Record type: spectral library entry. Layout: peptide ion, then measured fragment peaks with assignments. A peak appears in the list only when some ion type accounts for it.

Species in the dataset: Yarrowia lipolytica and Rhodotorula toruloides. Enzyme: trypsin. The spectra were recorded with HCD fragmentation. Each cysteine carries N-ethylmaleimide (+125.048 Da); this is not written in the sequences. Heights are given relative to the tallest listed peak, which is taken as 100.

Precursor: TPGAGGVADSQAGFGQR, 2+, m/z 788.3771
171.112, 18 [a2]
175.118, 7 [y1]
199.105, 12 [b2]
226.116, 11 [internal-PGA]
256.128, 18 [b3]
299.172, 9 [a4]
327.164, 19 [b4]
366.177, 12 [b5-H2O]
423.195, 14 [b6-H2O]
522.268, 13 [b7-H2O]
540.273, 12 [b7]
564.284, 11 [y5]
726.340, 16 [b9]
729.335, 10 [y16-NH3(2+)]
737.851, 100 [y16(2+)]
779.374, 30 [parent-H2O(2+)]
850.410, 46 [y8]
965.435, 43 [y9]
1036.474, 88 [y10]
1135.545, 21 [y11]
1192.574, 31 [y12]
1249.584, 78 [y13]
1320.622, 15 [y14]
1377.642, 41 [y15]
Certainty: 0.99

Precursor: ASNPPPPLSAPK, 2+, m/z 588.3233
129.102, 2 [y1-H2O]
131.081, 1 [a2]
141.065, 1 [b2-H2O]
147.112, 1 [y1]
159.076, 2 [b2]
167.117, 1 [internal-PP-CO]
184.107, 4 [internal-NP-CO]
195.112, 3 [internal-PP]
202.081, 1 [internal-SN]
212.102, 3 [internal-NP]
244.165, 5 [y2]
255.108, 4 [b3-H2O]
273.118, 6 [b3]
315.202, 1 [y3]
353.143, 2 [b4-NH3]
355.215, 9 [y7(2+)]
370.170, 3 [b4]
403.741, 28 [y8(2+)]
452.267, 100 [y9(2+)]
500.775, 5 [y10-NH3(2+)]
509.288, 6 [y10(2+)]
563.319, 2 [internal-PPPLSA]
579.812, 2 [parent-NH3(2+)]
612.370, 5 [y6]
709.422, 22 [y7]
788.461, 1 [y8-H2O]
806.475, 55 [y8]
903.527, 56 [y9]
Certainty: 0.99

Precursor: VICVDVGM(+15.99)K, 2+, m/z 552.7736
129.102, 7 [y1-H2O]
130.086, 2 [y1-NH3]
147.112, 7 [y1]
185.165, 77 [a2]
213.160, 23 [b2]
294.149, 2 [y2]
314.152, 3 [internal-IC-CO]
342.148, 2 [internal-IC]
351.172, 8 [y3]
386.242, 5 [y4-CH4SO]
441.218, 5 [b3]
443.160, 3 [internal-CVD]
446.701, 9 [y7(2+)]
450.240, 10 [y4]
501.269, 2 [y5-CH4SO]
503.245, 5 [y8(2+)]
565.268, 16 [y5]
600.341, 8 [y6-CH4SO]
664.336, 19 [y6]
828.396, 38 [y7-CH4SO]
892.394, 100 [y7]
1005.478, 11 [y8]
Certainty: 0.99

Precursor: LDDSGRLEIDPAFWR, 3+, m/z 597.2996
120.080, 9 [Imm-F]
159.091, 3 [Imm-W]
175.118, 5 [y1]
201.122, 20 [a2]
229.117, 24 [b2]
338.681, 30 [y5(2+)]
344.146, 5 [b3]
361.197, 3 [y2]
396.194, 3 [y6(2+)]
443.716, 5 [b8(2+)]
508.266, 12 [y3]
557.772, 5 [b10(2+)]
579.300, 13 [y4]
676.356, 89 [y5]
680.360, 9 [y11(2+)]
723.876, 32 [y12(2+)]
772.386, 6 [y13-H2O(2+)]
781.390, 100 [y13(2+)]
791.383, 12 [y6]
829.898, 5 [y14-H2O(2+)]
838.904, 96 [y14(2+)]
868.413, 5 [b8-H2O]
886.426, 44 [b8]
999.508, 5 [b9]
1114.533, 21 [b10]
Certainty: 0.99

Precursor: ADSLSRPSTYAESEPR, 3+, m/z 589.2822
136.075, 17 [Imm-Y]
159.075, 11 [a2]
173.091, 2 [internal-AE-CO]
175.118, 2 [y1]
187.070, 15 [b2]
201.086, 3 [internal-AE]
207.112, 1 [internal-YA-CO]
235.107, 1 [internal-YA]
255.144, 3 [y2-NH3]
256.092, 5 [b3-H2O]
272.171, 27 [y2]
274.102, 7 [b3]
335.660, 2 [y6-H2O(2+)]
369.176, 3 [b4-H2O]
401.213, 2 [y3]
426.198, 2 [y7(2+)]
444.255, 2 [internal-SLSR]
458.229, 1 [b9(2+)]
488.246, 24 [y4]
530.757, 3 [b10-H2O(2+)]
539.761, 4 [b10(2+)]
566.277, 2 [b11-H2O(2+)]
568.762, 2 [y10(2+)]
575.280, 4 [b11(2+)]
583.280, 3 [parent-H2O(3+)]
599.278, 3 [y5-H2O]
617.288, 29 [y5]
630.320, 4 [b6]
646.814, 6 [y11(2+)]
681.327, 3 [y12-H2O(2+)]
688.326, 31 [y6]
690.330, 61 [y12(2+)]
737.868, 2 [y13-H2O(2+)]
746.873, 26 [y13(2+)]
781.383, 6 [y14-H2O(2+)]
790.388, 100 [y14(2+)]
814.402, 2 [b8]
838.897, 6 [y15-H2O(2+)]
847.902, 23 [y15(2+)]
851.389, 7 [y7]
897.441, 7 [b9-H2O]
915.453, 11 [b9]
952.435, 2 [y8]
1060.505, 3 [b10-H2O]
1078.513, 7 [b10]
1131.536, 1 [b11-H2O]
1136.520, 5 [y10]
1149.552, 3 [b11]
Certainty: 0.99

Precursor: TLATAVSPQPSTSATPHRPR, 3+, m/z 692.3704
145.097, 2 [internal-AT-CO]
173.092, 2 [internal-AT]
187.143, 46 [a2]
215.138, 28 [b2]
226.118, 6 [internal-PQ]
268.164, 3 [b3-H2O]
272.171, 3 [y2]
286.175, 7 [b3]
355.197, 6 [internal-AVSP]
369.213, 4 [b4-H2O]
387.221, 3 [b4]
440.250, 7 [b5-H2O]
458.259, 3 [b5]
539.315, 3 [b6-H2O]
603.821, 8 [y11(2+)]
686.366, 5 [parent-H2O(3+)]
707.365, 3 [y13-H2O(2+)]
707.862, 4 [y13-NH3(2+)]
716.375, 55 [y13(2+)]
759.890, 82 [y14(2+)]
809.425, 61 [y15(2+)]
844.943, 45 [y16(2+)]
886.457, 2 [y17-H2O(2+)]
895.467, 55 [y17(2+)]
921.979, 10 [y18-H2O(2+)]
930.986, 100 [y18(2+)]
1189.611, 4 [y11-NH3]
Certainty: 0.99